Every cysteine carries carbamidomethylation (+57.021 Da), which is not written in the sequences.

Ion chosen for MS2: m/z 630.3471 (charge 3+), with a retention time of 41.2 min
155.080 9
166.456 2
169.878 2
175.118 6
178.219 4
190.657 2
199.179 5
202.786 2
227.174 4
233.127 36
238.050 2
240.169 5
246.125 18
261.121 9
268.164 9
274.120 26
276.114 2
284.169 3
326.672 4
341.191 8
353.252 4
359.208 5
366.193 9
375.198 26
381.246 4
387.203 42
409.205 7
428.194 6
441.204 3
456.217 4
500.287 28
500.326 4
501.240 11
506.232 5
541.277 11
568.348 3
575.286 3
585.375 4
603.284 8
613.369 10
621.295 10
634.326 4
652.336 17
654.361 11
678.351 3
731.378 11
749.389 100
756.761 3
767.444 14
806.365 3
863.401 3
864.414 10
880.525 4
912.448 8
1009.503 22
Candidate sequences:
1) CLIIIPGIPYPPVDGHK 99%
PTMs: only the fixed ones; Chemical formula: C89H141N21O22S; Precursor error: -4.6 ppm; Share of listed intensity explained: 80%; Cleavages seen: 12 of 16; Protein: Alpha-glycosyltransferase-like protein Glycosyltransferase family 4 (Fjoh_0338, A5FN53); Protein's organism: Flavobacterium johnsoniae; Observed mass: 1888.019 Da; Residues the ladder does not order: C1-L2, P6-G7, P12-V13, H16-K17
Fragment assignments: 155.08 [internal PG]; 199.18 [internal LI-CO]; 227.17 [internal LI]; 233.13 [internal PY-CO]; 246.13 [a2]; 261.12 [internal PY]; 268.16 [internal IPG]; 274.12 [b2]; 284.17 [y2]; 326.67 [y6^2]; 341.19 [y3]; 359.21 [a3]; 366.19 [y7-H2O^2]; 375.20 [y7^2]; 381.25 [internal IIPG]; 387.20 [b3]; 409.21 [internal PPVD]; 456.22 [y4]; 500.29 [b4]; 506.23 [internal PVDGH]; 585.38 [a5]; 603.28 [internal PPVDGH]; 613.37 [b5]; 634.33 [y6-H2O]; 652.34 [y6]; 731.38 [y7-H2O]; 749.39 [y7]; 767.44 [b7]; 880.53 [b8]; 912.45 [y8]; 1009.50 [y9]

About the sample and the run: Sample origin: Flavobacterium johnsoniae UW101. Sample conditions: strain: UW101; material: soluble fraction; extract: SDS-PAGE gel bands, trypsin digest. Enzyme: trypsin. The experiment used Orbitrap Fusion Lumos as its mass spectrometer.